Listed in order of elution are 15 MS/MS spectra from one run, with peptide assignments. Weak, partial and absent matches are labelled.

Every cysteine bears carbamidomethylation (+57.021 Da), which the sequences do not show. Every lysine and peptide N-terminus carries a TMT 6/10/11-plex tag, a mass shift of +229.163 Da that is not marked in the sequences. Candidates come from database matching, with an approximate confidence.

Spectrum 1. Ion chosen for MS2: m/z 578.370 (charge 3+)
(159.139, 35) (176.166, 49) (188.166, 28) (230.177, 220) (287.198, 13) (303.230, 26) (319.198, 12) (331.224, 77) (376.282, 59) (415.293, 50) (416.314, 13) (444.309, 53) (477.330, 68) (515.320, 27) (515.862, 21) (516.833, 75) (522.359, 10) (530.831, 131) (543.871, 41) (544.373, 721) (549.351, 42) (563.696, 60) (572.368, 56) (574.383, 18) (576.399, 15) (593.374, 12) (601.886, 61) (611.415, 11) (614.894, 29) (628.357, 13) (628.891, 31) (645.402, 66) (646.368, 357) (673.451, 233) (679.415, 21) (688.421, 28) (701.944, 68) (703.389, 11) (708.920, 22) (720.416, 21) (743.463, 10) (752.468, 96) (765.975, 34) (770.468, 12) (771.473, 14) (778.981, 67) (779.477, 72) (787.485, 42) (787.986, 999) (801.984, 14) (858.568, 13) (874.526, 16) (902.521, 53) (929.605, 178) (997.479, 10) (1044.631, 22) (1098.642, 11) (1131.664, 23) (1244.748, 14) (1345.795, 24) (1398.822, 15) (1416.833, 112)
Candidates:
* TLSN[Deamidated]GKPVTK (prob. 0.99)
Elemental formula: C69[13C]12H140N15[15N]3O22 | Bonds covered: 9 of 9
Ions assigned: 376.282 [y1] | 477.330 [y2] | 576.399 [y3] | 673.451 [y4] | 515.862 [y5++] | 544.373 [y6++] | 601.886 [y7++] | 645.402 [y8++] | 701.944 [y9++] | 331.224 [b1] | 444.309 [b2] | 646.368 [b4] | 703.389 [b5] | 530.831 [b6++] | 628.891 [b8++] | 679.415 [b9++] | 593.374 [y7-NH3++] | 628.357 [b4-H2O] | 303.230 [a1] | 416.314 [a2] | 572.368 [p-H2O+++] | 415.293 [int(GK)] | 611.415 [int(GKPV)]

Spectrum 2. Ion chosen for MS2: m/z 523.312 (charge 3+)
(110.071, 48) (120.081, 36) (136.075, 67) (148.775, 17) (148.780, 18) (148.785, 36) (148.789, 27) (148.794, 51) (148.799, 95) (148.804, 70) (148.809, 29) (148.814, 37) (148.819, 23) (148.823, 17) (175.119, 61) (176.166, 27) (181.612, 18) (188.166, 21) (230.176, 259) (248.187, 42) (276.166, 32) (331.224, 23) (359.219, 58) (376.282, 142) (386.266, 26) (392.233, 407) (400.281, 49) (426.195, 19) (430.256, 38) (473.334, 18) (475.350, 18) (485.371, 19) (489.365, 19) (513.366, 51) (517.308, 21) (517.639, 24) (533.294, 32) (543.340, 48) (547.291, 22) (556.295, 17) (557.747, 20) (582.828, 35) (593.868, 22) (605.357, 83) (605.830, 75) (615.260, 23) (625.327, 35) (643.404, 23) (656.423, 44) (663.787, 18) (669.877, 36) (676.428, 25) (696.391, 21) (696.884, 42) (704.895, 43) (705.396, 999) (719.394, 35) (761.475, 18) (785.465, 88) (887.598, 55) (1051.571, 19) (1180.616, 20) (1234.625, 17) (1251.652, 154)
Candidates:
* EAILEAQSVK + a sodium ion in place of a proton (+21.982 Da) (site open) (prob. 0.40)
* another sequence or form (prob. 0.60)
Ions assigned: 376.282 [y1] | 475.350 [y2] | 761.475 [y5] | 605.357 [y9++] | 359.219 [b1] | 430.256 [b2] | 543.340 [b3] | 656.423 [b4] | 331.224 [a1] | 517.308 [p-H2O+++] | 517.639 [p-NH3+++]

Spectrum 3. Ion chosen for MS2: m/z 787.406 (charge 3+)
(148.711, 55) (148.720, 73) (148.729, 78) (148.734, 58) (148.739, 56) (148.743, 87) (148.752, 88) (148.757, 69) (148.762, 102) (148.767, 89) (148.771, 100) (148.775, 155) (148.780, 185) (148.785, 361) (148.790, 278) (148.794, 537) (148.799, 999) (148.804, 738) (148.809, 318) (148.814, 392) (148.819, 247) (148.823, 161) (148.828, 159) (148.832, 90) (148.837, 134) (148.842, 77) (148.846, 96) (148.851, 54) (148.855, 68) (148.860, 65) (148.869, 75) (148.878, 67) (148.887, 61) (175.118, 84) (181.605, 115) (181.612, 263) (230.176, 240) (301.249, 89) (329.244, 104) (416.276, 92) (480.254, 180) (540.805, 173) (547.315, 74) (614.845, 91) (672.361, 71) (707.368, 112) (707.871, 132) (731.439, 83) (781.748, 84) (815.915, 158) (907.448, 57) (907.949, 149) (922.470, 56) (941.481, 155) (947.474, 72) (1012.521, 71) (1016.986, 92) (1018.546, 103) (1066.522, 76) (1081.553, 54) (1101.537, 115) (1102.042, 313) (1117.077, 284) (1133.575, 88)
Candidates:
* VSMPSTDAFDKQDAAYR (prob. 0.60)
* another sequence or form (prob. 0.40)
Ions assigned: 175.118 [y1] | 480.254 [y4] | 540.805 [y7++] | 707.368 [y10++] | 907.448 [y14++] | 329.244 [b1] | 416.276 [b2] | 547.315 [b3] | 947.474 [b7] | 301.249 [a1] | 707.871 [y10++ isotope]

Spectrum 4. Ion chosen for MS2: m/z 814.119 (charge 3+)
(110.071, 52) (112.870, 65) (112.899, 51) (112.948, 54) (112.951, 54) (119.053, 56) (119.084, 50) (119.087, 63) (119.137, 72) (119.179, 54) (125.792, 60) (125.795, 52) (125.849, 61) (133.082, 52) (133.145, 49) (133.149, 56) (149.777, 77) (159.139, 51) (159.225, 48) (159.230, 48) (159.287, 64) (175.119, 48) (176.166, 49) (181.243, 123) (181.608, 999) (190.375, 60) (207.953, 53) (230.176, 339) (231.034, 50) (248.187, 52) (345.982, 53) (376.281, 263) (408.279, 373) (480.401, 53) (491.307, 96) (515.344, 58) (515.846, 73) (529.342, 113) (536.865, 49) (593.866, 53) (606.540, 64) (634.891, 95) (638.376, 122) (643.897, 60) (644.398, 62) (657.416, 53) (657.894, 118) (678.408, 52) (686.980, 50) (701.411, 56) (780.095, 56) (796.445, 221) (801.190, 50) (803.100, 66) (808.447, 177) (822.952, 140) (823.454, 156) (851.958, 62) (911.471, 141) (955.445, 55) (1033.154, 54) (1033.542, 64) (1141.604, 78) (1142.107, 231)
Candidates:
* LKDLET[Formyl]QSQDGTFDK (prob. 0.75)
* LKDLETQS[Formyl]QDGTFDK (prob. 0.10)
The site of the modification is ambiguous.
Ions assigned (best match): 376.281 [y1] | 491.307 [y2] | 638.376 [y3] | 796.445 [y5] | 911.471 [y6] | 408.279 [b3++] | 529.342 [b5++] | 593.866 [b6++] | 657.894 [b7++] | 701.411 [b8++] | 822.952 [b10++] | 808.447 [p-NH3+++] | 823.454 [b10++ isotope]

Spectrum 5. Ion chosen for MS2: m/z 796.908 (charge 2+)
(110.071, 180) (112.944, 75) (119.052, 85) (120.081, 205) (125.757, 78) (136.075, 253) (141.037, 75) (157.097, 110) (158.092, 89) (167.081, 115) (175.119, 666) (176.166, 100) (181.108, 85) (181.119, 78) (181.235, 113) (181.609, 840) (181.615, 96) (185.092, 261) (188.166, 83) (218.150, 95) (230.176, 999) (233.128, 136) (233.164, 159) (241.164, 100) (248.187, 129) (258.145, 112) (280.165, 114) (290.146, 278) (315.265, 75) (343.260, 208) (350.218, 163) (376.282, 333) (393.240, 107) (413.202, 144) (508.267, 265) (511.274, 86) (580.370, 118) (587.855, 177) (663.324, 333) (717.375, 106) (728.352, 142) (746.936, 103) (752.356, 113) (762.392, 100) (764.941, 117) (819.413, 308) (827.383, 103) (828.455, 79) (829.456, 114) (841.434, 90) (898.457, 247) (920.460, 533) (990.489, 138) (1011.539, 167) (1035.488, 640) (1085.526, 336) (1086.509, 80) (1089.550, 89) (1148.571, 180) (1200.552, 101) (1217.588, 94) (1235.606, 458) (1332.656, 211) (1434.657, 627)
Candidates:
* YDGYLGLYEDR (prob. 0.90)
Elemental formula: C70[13C]4H106N15[15N]O23 | Bonds covered: 8 of 10 | Peptide ends: one end was not made by the enzyme
Ions assigned: 175.119 [y1] | 290.146 [y2] | 752.356 [y6] | 1085.526 [y9] | 1200.552 [y10] | 393.240 [b1] | 508.267 [b2] | 728.352 [b4] | 841.434 [b5] | 898.457 [b6] | 1011.539 [b7] | 158.092 [y1-NH3] | 136.075 [immonium Y]

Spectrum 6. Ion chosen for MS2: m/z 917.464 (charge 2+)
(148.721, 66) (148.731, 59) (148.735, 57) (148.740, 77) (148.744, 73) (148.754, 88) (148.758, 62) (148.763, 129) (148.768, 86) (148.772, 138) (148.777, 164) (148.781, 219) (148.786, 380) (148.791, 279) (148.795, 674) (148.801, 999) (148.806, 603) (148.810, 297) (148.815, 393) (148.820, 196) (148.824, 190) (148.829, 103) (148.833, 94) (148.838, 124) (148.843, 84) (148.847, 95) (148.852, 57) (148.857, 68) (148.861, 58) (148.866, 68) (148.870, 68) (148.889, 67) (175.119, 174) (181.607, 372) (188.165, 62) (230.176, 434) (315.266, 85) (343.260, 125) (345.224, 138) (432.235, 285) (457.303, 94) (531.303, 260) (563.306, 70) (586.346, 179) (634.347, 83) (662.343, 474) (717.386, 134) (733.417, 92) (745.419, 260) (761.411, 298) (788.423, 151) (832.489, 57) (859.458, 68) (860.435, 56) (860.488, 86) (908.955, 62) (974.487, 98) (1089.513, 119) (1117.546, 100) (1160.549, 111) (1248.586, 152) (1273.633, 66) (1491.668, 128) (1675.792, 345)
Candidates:
* LNEMAADDALSEAVR (prob. 0.99)
Elemental formula: C73[13C]4H129N20[15N]O28S | Bonds covered: 12 of 14 | Peptide ends: one end was not made by the enzyme
Ions assigned: 175.119 [y1] | 345.224 [y3] | 745.419 [y7] | 860.435 [y8] | 1117.546 [y11] | 1248.586 [y12] | 1491.668 [y14] | 343.260 [b1] | 457.303 [b2] | 586.346 [b3] | 717.386 [b4] | 788.423 [b5] | 859.458 [b6] | 974.487 [b7] | 1089.513 [b8] | 1160.549 [b9] | 1273.633 [b10] | 908.955 [p-NH3++]

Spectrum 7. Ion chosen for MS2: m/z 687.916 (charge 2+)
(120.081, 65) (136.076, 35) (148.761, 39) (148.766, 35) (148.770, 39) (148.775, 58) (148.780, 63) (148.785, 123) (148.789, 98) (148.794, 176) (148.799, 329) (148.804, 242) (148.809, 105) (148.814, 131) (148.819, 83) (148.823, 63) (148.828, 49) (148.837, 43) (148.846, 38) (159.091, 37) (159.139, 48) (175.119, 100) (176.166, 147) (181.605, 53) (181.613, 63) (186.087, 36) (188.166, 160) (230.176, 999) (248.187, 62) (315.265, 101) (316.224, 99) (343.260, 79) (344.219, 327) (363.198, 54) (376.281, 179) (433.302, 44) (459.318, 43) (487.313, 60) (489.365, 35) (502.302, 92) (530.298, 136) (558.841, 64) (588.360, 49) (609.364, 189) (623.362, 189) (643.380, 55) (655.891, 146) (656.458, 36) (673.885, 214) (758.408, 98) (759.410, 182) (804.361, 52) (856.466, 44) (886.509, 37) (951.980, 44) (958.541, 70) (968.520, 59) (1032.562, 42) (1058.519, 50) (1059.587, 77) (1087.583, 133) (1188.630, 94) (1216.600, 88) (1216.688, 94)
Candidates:
* ISLILQDTSR (prob. 0.35)
* another sequence or form (prob. 0.65)
Ions assigned: 175.119 [y1] | 363.198 [y3] | 1032.562 [y9] | 343.260 [b1] | 656.458 [b4] | 315.265 [a1]

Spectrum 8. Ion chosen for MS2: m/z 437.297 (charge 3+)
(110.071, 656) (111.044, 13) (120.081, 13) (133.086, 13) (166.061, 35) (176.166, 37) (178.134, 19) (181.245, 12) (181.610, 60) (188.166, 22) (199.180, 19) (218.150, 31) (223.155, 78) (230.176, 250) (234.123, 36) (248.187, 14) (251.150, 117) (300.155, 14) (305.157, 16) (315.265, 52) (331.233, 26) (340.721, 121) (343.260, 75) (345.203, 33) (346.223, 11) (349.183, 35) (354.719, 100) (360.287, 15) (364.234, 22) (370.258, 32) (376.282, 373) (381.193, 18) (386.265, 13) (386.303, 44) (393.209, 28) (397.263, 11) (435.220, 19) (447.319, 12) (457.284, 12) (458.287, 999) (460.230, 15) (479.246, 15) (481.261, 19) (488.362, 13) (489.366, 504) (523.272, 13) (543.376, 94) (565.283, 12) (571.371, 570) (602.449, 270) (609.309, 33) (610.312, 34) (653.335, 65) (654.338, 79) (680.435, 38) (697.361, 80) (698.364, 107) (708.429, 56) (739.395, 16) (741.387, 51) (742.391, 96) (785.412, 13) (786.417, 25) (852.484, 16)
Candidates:
* IDLHLLK (prob. 0.99)
Elemental formula: C56[13C]8H110N12[15N]2O14 | Bonds covered: 6 of 6 | Peptide ends: one end was not made by the enzyme
Ions assigned: 376.282 [y1] | 489.366 [y2] | 602.449 [y3] | 370.258 [y4++] | 343.260 [b1] | 458.287 [b2] | 571.371 [b3] | 708.429 [b4] | 354.719 [b4++] | 315.265 [a1] | 543.376 [a3] | 680.435 [a4] | 110.071 [immonium H]

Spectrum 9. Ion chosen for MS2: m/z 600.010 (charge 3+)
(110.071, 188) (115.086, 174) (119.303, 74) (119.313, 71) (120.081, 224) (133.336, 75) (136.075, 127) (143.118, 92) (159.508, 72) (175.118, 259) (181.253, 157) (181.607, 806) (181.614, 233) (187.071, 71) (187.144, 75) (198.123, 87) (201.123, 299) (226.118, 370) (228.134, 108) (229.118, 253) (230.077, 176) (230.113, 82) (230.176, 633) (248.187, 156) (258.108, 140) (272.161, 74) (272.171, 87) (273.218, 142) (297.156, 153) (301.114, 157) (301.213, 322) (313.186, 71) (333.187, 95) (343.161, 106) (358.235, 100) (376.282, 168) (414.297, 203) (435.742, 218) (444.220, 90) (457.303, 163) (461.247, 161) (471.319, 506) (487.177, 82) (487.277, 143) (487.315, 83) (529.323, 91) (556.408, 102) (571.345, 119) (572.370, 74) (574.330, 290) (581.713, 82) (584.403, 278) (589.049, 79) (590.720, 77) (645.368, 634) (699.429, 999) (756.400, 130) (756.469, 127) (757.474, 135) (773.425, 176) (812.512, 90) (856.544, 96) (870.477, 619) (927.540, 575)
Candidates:
* AIGIDIDPQAIQASR picked at isotope +1 (prob. 0.99)
Elemental formula: C75[13C]4H134N21[15N]O25 | Bonds covered: 13 of 14
Ions assigned: 175.118 [y1] | 333.187 [y3] | 461.247 [y4] | 574.330 [y5] | 645.368 [y6] | 773.425 [y7] | 870.477 [y8] | 435.742 [y8++] | 301.213 [b1] | 414.297 [b2] | 471.319 [b3] | 584.403 [b4] | 699.429 [b5] | 812.512 [b6] | 927.540 [b7] | 444.220 [y4-NH3] | 756.400 [y7-NH3] | 198.123 [int(PQ-CO)] | 201.123 [int(ID-CO)] | 226.118 [int(PQ)] | 229.118 [int(ID)] | 297.156 [int(PQA)] | 313.186 [int(QAI)]

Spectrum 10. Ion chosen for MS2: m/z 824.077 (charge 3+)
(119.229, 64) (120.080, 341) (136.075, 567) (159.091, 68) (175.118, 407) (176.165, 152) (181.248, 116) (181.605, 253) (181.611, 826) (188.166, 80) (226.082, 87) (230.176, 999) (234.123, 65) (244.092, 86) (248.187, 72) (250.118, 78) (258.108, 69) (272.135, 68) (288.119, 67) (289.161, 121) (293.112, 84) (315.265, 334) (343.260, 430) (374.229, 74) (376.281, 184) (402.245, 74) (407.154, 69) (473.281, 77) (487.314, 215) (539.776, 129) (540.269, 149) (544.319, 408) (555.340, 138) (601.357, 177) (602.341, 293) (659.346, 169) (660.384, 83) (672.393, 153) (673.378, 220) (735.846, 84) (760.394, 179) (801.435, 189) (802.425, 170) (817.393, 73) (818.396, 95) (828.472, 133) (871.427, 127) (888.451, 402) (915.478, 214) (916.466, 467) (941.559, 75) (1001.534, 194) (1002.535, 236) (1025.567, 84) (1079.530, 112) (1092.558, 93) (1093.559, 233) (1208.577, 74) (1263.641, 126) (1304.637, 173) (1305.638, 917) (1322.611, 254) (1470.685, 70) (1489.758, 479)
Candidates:
* SGLNAEN[Deamidated]YENFIQTDAAINR (prob. 0.50)
* SGLNAENYEN[Deamidated]FIQTDAAINR (prob. 0.25)
* SGLN[Deamidated]AENYENFIQTDAAINR (prob. 0.20)
The site of the modification is ambiguous.
Ions assigned (best match): 175.118 [y1] | 289.161 [y2] | 402.245 [y3] | 473.281 [y4] | 544.319 [y5] | 659.346 [y6] | 760.394 [y7] | 888.451 [y8] | 1001.534 [y9] | 374.229 [b2] | 487.314 [b3] | 601.357 [b4] | 672.393 [b5] | 801.435 [b6] | 916.466 [b7] | 1079.530 [b8] | 1208.577 [b9] | 1322.611 [b10] | 272.135 [y2-NH3] | 871.427 [y8-NH3] | 818.396 [p-NH3+++] | 258.108 [int(DAA)] | 288.119 [int(TDA)] | 407.154 [int(YEN)] | 120.080 [immonium F] | 136.075 [immonium Y] | 1002.535 [y9 isotope]

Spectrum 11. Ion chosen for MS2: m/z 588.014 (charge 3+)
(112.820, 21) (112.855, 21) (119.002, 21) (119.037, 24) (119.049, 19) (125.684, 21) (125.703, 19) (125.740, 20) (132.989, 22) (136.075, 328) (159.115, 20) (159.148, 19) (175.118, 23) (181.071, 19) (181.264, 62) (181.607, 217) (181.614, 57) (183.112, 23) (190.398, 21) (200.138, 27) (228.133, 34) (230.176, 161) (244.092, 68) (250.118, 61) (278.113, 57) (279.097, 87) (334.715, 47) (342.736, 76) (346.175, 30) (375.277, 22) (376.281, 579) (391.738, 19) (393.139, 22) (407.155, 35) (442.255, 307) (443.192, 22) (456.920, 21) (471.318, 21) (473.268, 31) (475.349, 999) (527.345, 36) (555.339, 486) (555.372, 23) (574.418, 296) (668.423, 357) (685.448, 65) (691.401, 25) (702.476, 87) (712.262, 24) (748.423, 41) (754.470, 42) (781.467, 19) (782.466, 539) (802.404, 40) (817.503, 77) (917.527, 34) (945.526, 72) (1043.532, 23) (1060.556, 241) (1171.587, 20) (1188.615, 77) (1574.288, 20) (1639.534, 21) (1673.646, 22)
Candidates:
* PDILNYDQVVK (prob. 0.99)
Elemental formula: C75[13C]8H134N16[15N]2O23 | Bonds covered: 9 of 10 | Peptide ends: one end was not made by the enzyme
Ions assigned: 376.281 [y1] | 475.349 [y2] | 574.418 [y3] | 702.476 [y4] | 817.503 [y5] | 442.255 [b2] | 555.339 [b3] | 668.423 [b4] | 782.466 [b5] | 945.526 [b6] | 1060.556 [b7] | 1188.615 [b8] | 685.448 [y4-NH3] | 1043.532 [b7-NH3] | 1171.587 [b8-NH3] | 527.345 [a3] | 754.470 [a5] | 244.092 [int(DQ)] | 136.075 [immonium Y]

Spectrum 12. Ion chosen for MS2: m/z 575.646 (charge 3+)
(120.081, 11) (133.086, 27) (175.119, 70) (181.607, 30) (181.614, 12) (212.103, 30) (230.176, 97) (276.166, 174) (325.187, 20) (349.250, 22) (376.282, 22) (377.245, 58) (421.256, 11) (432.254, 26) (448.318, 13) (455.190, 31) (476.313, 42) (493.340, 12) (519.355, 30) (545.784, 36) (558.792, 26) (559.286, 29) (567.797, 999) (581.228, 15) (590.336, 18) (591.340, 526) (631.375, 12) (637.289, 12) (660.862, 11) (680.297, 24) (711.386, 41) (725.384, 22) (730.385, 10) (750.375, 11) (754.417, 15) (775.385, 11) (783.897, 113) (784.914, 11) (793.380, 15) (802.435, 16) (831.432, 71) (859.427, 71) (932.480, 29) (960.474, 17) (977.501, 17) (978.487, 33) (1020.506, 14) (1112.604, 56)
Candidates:
* FVDPNLLVGNETR + a sodium ion in place of a proton (+21.982 Da) (site open) (prob. 0.90)
Ions assigned: 175.119 [y1] | 276.166 [y2] | 567.797 [y10++] | 377.245 [b1] | 476.313 [b2] | 591.340 [b3] | 802.435 [b5] | 581.228 [y5-NH3] | 680.297 [y6-NH3] | 793.380 [y7-NH3] | 1020.506 [y9-NH3] | 558.792 [y10-H2O++] | 559.286 [y10-NH3++] | 349.250 [a1] | 448.318 [a2] | 212.103 [int(PN)] | 325.187 [int(PNL)] | 120.081 [immonium F]

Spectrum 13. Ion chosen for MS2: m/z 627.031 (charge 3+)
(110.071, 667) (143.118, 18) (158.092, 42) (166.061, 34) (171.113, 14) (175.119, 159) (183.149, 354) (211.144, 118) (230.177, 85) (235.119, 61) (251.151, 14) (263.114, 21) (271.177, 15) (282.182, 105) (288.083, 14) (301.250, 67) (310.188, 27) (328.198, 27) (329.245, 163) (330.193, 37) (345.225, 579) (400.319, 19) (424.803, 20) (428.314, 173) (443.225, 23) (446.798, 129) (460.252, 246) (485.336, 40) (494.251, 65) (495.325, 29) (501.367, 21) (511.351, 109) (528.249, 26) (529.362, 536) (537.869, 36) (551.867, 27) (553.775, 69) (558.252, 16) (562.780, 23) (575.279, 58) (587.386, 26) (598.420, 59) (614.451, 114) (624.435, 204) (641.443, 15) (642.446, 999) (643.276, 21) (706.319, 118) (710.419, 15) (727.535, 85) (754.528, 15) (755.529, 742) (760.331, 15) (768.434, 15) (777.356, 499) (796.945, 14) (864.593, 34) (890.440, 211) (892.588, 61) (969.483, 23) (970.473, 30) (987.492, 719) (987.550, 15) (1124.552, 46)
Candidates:
* VVTLIHPIAMDDGLR (prob. 0.99)
Elemental formula: C81[13C]4H144N21[15N]O23S | Bonds covered: 12 of 14 | Peptide ends: one end was not made by the enzyme
Ions assigned: 175.119 [y1] | 345.225 [y3] | 460.252 [y4] | 575.279 [y5] | 706.319 [y6] | 777.356 [y7] | 890.440 [y8] | 987.492 [y9] | 494.251 [y9++] | 1124.552 [y10] | 562.780 [y10++] | 428.314 [b2] | 529.362 [b3] | 642.446 [b4] | 755.529 [b5] | 892.588 [b6] | 446.798 [b6++] | 495.325 [b7++] | 551.867 [b8++] | 587.386 [b9++] | 710.419 [b11++] | 158.092 [y1-NH3] | 271.177 [y2-NH3] | 328.198 [y3-NH3] | 443.225 [y4-NH3] | 558.252 [y5-NH3] | 760.331 [y7-NH3] | 969.483 [y9-H2O] | 970.473 [y9-NH3] | 553.775 [y10-H2O++] | 511.351 [b3-H2O] | 624.435 [b4-H2O] | 400.319 [a2] | 501.367 [a3] | 864.593 [a6] | 143.118 [int(GL-CO)] | 171.113 [int(GL)] | 183.149 [int(PI-CO)] | 211.144 [int(PI)] | 235.119 [int(HP)] | 251.151 [int(IH)] | 282.182 [int(PIA)] | 288.083 [int(DDG)] | 528.249 [int(PIAMD)] | 643.276 [int(PIAMDD)] | 110.071 [immonium H]

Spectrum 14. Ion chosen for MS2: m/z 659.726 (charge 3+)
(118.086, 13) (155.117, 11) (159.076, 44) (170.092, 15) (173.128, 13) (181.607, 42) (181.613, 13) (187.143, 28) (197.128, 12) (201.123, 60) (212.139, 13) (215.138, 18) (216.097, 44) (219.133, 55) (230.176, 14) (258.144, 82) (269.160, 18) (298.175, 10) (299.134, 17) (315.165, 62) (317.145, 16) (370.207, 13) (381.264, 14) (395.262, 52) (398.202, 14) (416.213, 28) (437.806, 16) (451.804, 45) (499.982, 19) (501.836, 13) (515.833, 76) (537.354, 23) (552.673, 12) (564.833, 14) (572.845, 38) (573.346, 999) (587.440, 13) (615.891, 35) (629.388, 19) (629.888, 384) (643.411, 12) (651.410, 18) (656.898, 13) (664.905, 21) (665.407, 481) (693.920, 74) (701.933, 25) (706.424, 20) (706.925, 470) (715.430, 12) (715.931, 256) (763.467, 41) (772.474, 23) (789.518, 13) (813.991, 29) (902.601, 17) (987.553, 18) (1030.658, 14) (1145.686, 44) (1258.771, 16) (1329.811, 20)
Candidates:
* KAMLQDIATLTGGTV (prob. 0.99)
Elemental formula: C81[13C]8H155N19[15N]2O26S | Bonds covered: 11 of 14 | Peptide ends: one end was not made by the enzyme
Ions assigned: 118.086 [y1] | 219.133 [y2] | 587.440 [b1] | 789.518 [b3] | 395.262 [b3++] | 902.601 [b4] | 451.804 [b4++] | 1030.658 [b5] | 515.833 [b5++] | 1145.686 [b6] | 573.346 [b6++] | 1258.771 [b7] | 629.888 [b7++] | 1329.811 [b8] | 665.407 [b8++] | 715.931 [b9++] | 772.474 [b10++] | 201.123 [y2-H2O] | 258.144 [y3-H2O] | 315.165 [y4-H2O] | 416.213 [y5-H2O] | 564.833 [b6-NH3++] | 656.898 [b8-NH3++] | 706.925 [b9-H2O++] | 763.467 [b10-H2O++] | 813.991 [b11-H2O++]

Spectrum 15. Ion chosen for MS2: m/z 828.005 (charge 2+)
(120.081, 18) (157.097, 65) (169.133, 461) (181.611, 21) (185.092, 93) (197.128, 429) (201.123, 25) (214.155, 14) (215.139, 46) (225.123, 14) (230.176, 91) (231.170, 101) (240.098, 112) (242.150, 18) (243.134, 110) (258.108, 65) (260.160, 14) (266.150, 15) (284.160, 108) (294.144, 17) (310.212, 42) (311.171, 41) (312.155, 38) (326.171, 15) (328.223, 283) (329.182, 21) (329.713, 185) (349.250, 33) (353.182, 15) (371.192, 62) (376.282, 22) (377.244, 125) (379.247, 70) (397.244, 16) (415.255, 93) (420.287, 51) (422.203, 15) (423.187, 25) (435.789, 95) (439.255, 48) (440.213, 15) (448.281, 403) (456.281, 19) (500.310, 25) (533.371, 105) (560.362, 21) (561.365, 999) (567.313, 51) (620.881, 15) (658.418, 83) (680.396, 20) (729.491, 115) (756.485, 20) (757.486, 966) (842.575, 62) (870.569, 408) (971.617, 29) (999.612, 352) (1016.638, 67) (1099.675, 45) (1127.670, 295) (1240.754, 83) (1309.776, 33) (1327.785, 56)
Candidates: no confident match

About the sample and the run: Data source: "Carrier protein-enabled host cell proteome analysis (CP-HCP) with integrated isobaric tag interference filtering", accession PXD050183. Organism(s): Escherichia coli. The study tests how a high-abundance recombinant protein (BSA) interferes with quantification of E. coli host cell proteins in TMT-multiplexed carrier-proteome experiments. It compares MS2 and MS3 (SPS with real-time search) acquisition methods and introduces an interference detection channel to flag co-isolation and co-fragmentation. Experimental condition: strain: DH5-alpha; material: cell lysate digest; medium: LB broth. Digestion of the proteins employed trypsin. Setup: Orbitrap Fusion, HCD.